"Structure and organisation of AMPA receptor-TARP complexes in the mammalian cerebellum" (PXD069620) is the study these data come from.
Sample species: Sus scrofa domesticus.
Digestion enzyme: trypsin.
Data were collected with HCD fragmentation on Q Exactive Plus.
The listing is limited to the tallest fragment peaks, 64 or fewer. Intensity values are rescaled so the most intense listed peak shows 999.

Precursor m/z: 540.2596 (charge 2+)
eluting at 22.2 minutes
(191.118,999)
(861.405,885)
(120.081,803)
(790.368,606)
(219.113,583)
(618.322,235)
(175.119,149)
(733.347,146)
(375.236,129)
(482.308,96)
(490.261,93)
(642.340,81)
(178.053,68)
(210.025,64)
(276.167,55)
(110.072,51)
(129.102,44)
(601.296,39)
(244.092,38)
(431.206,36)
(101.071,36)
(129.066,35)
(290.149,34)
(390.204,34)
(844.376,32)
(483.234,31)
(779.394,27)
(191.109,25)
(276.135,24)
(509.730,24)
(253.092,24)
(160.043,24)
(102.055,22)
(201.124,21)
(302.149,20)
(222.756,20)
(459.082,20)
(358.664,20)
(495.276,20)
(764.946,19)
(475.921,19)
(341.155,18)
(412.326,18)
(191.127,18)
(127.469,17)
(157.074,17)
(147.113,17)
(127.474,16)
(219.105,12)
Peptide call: AFAGDQDVTR
ID confidence: almost certain, 99%
PTMs: none
Chemical formula: C45H70N14O17
Mass error: +0.3 ppm
Cleavages seen: 8 of 9
Observed mass: 1078.505 Da
Specificity: one end was not made by the enzyme
Peak assignments:
101.071 Q immonium
120.081 F immonium
129.066 internal-AG
175.119 y1+
191.118 a2+
201.124 internal-VT
219.113 b2+
244.092 internal-DQ
276.135 internal-FAG
276.167 y2+
290.149 b3+
358.664 y6-NH3++
375.236 y3+
431.206 y8++
490.261 y4+
601.296 y5-NH3+
618.322 y5+
733.347 y6+
790.368 y7+
844.376 y8-NH3+
861.405 y8+